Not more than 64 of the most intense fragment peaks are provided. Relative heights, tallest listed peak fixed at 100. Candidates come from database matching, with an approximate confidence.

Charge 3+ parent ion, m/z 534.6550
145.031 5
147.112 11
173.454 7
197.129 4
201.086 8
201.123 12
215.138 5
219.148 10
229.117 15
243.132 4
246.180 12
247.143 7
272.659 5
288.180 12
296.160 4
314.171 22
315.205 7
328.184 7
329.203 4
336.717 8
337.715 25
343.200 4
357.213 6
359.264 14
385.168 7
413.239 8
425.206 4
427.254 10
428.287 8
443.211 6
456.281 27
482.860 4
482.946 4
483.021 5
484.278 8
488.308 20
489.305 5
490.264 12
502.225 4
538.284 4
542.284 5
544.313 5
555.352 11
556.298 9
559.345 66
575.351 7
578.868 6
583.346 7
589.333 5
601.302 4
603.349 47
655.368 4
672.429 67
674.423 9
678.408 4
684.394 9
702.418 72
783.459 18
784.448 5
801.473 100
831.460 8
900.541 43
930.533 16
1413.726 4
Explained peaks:
- 147.112: y1
- 246.180: y2
- 359.264: y3
- 488.308: y4
- 559.345: y5
- 672.429: y6
- 336.717: y6++
- 900.541: y8
- 678.408: y12++
- 247.143: b2
- 490.264: b4
- 603.349: b5
- 702.418: b6
- 801.473: b7
- 930.533: b8
- 783.459: y7-H2O
- 343.200: b6-NH3++
- 784.448: b7-NH3
- 219.148: a2
- 575.351: a5
- 674.423: a6
- 201.086: internal AE
- 201.123: internal DI-CO
- 215.138: internal EI-CO
- 229.117: internal DI
- 243.132: internal EI
- 296.160: internal EIA-H2O
- 314.171: internal EIA
- 328.184: internal DIV
- 357.213: internal KDI
- 413.239: internal VEIA
- 427.254: internal DIVV
- 443.211: internal EIAE
- 456.281: internal VKDI
Sequences that fit:
#1 FVKDIVVEIAELVK [very high, 99%]
Chemical formula: C76H128N16O21
Precursor mass error: -0.5 ppm
Protein match: Pyruvate, phosphate dikinase (ppdK, A0ABV1DDD0)
Taxon: Enterocloster hominis
Observed mass: 1600.943 Da
Order not shown by the fragments: F1-V2, K3-D4

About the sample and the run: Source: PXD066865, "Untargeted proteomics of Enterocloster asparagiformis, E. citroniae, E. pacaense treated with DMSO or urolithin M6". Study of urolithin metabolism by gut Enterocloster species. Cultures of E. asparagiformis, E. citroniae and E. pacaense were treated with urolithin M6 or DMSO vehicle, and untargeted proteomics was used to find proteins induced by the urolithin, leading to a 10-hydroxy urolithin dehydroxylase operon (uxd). Sample conditions: material: cell lysate; treatment: vehicle (DMSO); time: 4 h. Proteolytic enzyme: trypsin. What were the spectra measured on? Orbitrap Fusion.